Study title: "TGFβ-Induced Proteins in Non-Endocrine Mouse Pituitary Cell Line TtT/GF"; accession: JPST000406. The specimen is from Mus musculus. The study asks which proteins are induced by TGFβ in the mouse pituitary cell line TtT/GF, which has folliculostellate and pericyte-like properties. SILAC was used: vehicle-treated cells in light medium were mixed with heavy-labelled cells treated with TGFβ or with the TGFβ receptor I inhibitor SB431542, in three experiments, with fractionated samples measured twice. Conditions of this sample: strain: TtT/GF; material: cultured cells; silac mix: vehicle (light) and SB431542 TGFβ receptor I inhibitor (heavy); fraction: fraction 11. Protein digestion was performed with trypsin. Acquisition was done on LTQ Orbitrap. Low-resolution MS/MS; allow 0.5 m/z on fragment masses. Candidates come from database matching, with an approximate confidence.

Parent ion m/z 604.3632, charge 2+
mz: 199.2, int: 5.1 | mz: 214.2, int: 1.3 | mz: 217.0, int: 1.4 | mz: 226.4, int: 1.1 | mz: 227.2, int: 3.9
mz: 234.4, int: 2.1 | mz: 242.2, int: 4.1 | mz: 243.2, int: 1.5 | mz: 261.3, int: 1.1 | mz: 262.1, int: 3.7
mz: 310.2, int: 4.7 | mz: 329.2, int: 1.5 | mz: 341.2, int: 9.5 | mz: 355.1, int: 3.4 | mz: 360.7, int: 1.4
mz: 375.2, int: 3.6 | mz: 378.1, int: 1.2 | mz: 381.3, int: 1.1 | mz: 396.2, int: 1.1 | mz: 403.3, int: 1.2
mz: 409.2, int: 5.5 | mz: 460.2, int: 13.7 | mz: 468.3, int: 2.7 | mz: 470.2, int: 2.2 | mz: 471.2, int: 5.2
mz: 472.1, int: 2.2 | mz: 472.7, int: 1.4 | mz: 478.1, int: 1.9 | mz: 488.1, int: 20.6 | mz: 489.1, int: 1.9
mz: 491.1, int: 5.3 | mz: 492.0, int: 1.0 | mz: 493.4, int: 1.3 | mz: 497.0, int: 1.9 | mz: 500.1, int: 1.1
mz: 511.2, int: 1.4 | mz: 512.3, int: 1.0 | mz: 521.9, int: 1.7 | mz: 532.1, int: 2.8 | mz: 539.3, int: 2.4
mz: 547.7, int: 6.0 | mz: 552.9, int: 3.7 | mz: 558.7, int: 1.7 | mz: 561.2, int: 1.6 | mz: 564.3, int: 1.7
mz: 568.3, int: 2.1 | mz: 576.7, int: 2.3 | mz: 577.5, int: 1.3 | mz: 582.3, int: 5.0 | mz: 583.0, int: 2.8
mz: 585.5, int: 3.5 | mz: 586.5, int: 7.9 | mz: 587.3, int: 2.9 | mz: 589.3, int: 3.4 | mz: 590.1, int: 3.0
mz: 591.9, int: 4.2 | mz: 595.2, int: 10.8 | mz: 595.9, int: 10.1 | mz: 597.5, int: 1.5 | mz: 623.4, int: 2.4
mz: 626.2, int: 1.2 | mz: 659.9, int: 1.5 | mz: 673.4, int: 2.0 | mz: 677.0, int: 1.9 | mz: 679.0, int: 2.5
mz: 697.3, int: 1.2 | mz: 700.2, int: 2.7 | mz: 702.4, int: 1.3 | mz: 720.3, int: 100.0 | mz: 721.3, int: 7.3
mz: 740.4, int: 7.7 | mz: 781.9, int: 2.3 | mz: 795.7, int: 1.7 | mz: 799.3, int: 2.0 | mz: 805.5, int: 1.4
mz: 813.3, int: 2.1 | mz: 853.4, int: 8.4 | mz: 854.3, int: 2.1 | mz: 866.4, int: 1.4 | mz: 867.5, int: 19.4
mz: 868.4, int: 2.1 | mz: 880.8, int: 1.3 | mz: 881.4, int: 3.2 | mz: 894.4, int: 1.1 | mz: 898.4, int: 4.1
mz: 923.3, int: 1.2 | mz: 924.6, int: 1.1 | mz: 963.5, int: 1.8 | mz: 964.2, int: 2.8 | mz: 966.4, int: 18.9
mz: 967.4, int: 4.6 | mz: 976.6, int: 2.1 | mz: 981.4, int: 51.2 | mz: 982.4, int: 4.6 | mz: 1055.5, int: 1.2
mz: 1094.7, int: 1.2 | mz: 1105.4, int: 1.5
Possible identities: {"LLNFPTIVER[Label:13C(6)]": "99%"}
Modified residues: a heavy SILAC label on R10 | Molecular formula: C50[13C]6H92N14O15 | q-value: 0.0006 | Protein: ATPase GET3 (Get3, O54984) | Species: Mus musculus
Fragment ions:
310.2  y2
409.2  y3
623.4  y5
720.3  y6
867.5  y7
981.4  y8
227.2  b2
341.2  b3
488.1  b4
799.3  b7
898.4  b8
470.2  b4-H2O
471.2  b4-NH3
568.3  b5-NH3
881.4  b8-NH3
199.2  a2
460.2  a4
595.2  parent-H2O 2+
472.1  b4-NH3 isotope
489.1  b4 isotope
721.3  y6 isotope
868.4  y7 isotope
982.4  y8 isotope